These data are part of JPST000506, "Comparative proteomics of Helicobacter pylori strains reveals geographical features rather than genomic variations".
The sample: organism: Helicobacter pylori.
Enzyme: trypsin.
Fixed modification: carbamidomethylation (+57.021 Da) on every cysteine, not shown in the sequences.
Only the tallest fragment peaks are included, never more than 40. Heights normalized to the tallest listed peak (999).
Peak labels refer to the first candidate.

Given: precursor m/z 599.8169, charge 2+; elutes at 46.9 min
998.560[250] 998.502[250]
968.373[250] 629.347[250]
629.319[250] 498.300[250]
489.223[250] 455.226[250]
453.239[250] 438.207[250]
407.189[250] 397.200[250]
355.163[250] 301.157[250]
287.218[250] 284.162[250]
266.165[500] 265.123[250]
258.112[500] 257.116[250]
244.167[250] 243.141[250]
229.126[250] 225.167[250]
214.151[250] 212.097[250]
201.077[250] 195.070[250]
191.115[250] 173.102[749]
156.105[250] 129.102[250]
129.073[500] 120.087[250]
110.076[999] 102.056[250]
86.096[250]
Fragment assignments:
m/z 258.112: b3
m/z 266.165: y2-18
m/z 86.096: imm. L/I
m/z 102.056: imm. E
m/z 129.102: y1-18
m/z 284.162: y2
m/z 498.300: y4
m/z 629.347: y5
m/z 998.560: y9
Proposed sequence: AEGAQIMTIHK
Match probability: 99%
Mods: none
Calculated monoisotopic mass: 1197.6176 Da
Intensity explained: 24%
Cleavages seen: 5 of 10
Protein: DNA 3'-5' helicase (F7218_02680, A0A7K1NZC2)
Position in protein: 636-646
Measured neutral mass: 1197.619 Da